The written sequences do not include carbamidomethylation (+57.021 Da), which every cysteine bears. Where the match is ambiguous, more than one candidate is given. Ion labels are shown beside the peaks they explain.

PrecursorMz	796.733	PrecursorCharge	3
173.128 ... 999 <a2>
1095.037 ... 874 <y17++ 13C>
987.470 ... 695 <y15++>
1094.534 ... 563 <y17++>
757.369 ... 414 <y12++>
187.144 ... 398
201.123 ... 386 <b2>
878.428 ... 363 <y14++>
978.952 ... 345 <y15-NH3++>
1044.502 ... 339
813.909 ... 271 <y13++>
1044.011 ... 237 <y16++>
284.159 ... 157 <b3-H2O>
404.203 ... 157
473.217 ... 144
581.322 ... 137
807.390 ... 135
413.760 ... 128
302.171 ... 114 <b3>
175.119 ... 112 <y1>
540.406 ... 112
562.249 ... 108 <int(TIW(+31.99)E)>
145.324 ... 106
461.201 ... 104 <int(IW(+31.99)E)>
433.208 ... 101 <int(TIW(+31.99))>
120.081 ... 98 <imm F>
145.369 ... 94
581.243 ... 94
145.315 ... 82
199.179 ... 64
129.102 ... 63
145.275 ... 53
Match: TVTIW(+31.99)EIINSEYFTAEQRR
Chance of being right: 40%
Also possible: none found

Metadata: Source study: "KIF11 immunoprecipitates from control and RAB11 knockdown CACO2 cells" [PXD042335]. Organism: Homo sapiens. Sample details: strain: Caco2; material: cell lysate immunoprecipitate; genotype: RAB11 knockdown; treatment: anti-KIF11 immunoprecipitation. Proteins were proteolysed with trypsin. Tandem mass spectra were obtained on Q Exactive HF by means of HCD fragmentation.